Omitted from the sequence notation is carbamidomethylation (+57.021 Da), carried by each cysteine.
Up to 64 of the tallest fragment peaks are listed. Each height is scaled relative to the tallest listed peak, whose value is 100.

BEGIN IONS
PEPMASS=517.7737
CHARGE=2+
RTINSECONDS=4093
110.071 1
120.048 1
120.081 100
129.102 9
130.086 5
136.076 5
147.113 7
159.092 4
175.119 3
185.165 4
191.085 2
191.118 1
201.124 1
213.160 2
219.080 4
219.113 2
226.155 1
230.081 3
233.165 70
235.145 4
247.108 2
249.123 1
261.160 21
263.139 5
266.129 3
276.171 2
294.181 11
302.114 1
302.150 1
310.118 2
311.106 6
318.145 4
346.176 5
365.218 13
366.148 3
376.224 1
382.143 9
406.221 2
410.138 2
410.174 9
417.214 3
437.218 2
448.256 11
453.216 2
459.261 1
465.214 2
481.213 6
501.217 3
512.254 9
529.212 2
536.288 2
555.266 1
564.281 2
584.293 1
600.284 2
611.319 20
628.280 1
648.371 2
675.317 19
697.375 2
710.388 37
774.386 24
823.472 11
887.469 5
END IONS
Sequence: FLVYM[+15.9949]AFK 0.99
PTMs: oxidation on M5
Formula: C52H75N9O11S
Monoisotopic mass: 1033.5307 Da
Precursor error: +2.1 ppm
Matched intensity: 87%
Bonds covered: 7 of 7
From protein: Dihydropyrimidinase-related protein 2 (DPYSL2, Q16555)
Order not fixed by the main ion series: none
Peak assignments:
147.113: y1
294.181: y2
365.218: y3
512.254: y4
675.317: y5
774.386: y6
887.469: y7
261.160: b2
129.102: y1-H2O
130.086: y1-NH3
276.171: y2-H2O
448.256: y4-CH4SO
611.319: y5-CH4SO
710.388: y6-CH4SO
823.472: y7-CH4SO
233.165: a2
185.165: int LV-CO
191.085: int M[+15.9949]A-CO
191.118: int AF-CO
213.160: int LV
219.080: int M[+15.9949]A
219.113: int AF
235.145: int VY-CO
263.139: int VY
311.106: int YM[+15.9949]
366.148: int M[+15.9949]AF
376.224: int LVY
382.143: int YM[+15.9949]A
410.174: int VYM[+15.9949]
481.213: int VYM[+15.9949]A
529.212: int YM[+15.9949]AF
120.081: imm F
136.076: imm Y

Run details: The analysed material came from Homo sapiens. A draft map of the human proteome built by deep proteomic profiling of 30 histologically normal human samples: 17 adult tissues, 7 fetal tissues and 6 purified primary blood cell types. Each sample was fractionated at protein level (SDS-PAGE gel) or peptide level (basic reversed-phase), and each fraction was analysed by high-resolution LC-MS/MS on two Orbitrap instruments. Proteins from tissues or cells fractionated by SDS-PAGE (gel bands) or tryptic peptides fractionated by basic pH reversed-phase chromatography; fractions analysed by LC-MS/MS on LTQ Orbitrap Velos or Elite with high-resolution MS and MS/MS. Sample details: clinical group: histologically normal; time: adult; material: frontal cortex; extract: basic reversed-phase peptide fractionation; method: basic reversed-phase fractionation, LTQ Orbitrap Elite; fraction: 01. The data were collected using HCD fragmentation.